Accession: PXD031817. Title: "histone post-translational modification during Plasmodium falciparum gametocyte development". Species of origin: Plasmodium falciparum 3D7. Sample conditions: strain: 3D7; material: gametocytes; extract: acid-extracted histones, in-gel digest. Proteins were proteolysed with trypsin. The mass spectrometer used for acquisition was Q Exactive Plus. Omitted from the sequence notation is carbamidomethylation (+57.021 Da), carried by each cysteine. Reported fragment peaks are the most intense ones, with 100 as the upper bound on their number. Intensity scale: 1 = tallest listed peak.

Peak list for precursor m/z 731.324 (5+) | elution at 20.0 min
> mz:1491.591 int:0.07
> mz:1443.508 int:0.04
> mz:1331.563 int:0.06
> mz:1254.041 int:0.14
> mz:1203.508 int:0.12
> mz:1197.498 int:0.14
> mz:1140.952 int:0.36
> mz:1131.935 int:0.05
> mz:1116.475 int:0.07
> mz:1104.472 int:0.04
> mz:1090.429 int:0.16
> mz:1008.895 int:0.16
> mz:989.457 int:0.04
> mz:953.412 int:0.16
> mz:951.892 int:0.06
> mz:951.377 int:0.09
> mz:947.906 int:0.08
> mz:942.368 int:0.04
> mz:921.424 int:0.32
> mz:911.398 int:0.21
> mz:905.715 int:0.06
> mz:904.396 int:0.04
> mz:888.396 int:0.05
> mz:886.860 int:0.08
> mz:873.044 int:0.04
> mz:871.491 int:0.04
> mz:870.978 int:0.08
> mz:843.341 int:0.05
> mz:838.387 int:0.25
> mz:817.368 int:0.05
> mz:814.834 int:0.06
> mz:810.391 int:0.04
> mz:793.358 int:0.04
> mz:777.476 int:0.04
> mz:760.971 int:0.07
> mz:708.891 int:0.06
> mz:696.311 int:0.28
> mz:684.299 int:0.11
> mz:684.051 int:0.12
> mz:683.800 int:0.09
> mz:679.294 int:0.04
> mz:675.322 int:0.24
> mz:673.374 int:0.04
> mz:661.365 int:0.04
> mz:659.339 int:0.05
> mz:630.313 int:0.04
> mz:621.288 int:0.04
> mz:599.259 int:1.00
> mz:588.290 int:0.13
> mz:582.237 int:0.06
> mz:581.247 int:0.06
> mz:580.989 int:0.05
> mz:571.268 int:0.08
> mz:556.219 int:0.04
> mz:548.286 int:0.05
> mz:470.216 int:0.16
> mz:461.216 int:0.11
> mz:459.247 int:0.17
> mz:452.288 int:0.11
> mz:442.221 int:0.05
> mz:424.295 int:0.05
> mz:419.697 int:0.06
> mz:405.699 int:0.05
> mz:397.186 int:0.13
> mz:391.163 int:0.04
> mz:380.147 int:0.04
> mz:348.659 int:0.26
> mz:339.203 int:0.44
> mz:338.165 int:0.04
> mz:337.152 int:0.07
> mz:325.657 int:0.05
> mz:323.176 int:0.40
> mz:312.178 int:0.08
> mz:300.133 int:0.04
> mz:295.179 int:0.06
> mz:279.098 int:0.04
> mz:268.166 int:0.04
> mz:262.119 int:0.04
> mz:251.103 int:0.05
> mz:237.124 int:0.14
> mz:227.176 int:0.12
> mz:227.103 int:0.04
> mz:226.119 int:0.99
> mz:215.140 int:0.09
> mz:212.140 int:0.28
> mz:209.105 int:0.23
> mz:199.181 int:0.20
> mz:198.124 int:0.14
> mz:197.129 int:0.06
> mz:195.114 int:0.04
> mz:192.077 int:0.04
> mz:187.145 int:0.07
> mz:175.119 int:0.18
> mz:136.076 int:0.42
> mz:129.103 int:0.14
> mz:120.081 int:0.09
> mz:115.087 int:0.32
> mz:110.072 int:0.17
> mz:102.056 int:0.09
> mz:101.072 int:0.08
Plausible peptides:
1) AHNFEPPQPQLITYDESGHCQSYDYSEFHR	firm, 99%
Formula: C161H222N44O53S; Monoisotopic mass: 3651.5750 Da; Bond coverage: 26 of 29; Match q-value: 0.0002; From protein: PhIL1 interacting protein PIP2 (PF3D7_1431100, Q8ILF4); Residues: 307-336; Taxon: Plasmodium falciparum
Explained peaks:
- b5, 599.259
- int(PQ), 226.119
- int(PQL), 339.203
- Imm-Y, 136.076
- y18^2, 1140.952
- b8, 921.424
- b6, 696.311
- b6^2, 348.659
- y6, 838.387
- y5, 675.322
- b2, 209.105
- y22^3, 911.398
- int(LI-CO), 199.181
- y1, 175.119
- Imm-H, 110.072
- y3, 459.247
- y17^2, 1090.429
- y7, 953.412
- y16^2, 1008.895
- b4, 470.216
- int(PQ-CO), 198.124
- y19^2, 1197.498
- y20^2, 1254.041
- b7^2, 397.186
- y4, 588.290
- int(LI), 227.176
- y9, 1203.508
- int(PQLI), 452.288
- b8^2, 461.216
- y15^2, 951.377
- Imm-F, 120.081
- Imm-E, 102.056
- int(IT), 215.140
- y14^2, 886.860
- y2, 312.178
- y4-NH3, 571.268
- Imm-Q, 101.072
- y11, 1491.591
- int(IT-CO), 187.145
- y8, 1116.475
- y18^3, 760.971
- b5-H2O, 581.247
- int(IT-H2O), 197.129
- y6^2, 419.697
- y10, 1331.563
- y12^2, 814.834
- b5-NH3, 582.237
- y3-NH3, 442.221
- int(PPQPQ), 548.286
- b21^3, 817.368
- y18-H2O^2, 1131.935
- y13^2, 843.341
- int(SY), 251.103
- int(YD), 279.098
- int(NF), 262.119
- int(PPQPQL), 661.365
- b7, 793.358
- int(TYD), 380.147
- y5^2, 338.165
- b5^2, 300.133
- int(NFE), 391.163
- b14-NH3^2, 810.391
- int(EP), 227.103
- b11^2, 630.313
- b8-NH3, 904.396
- int(PP), 195.114
- y15-H2O^2, 942.368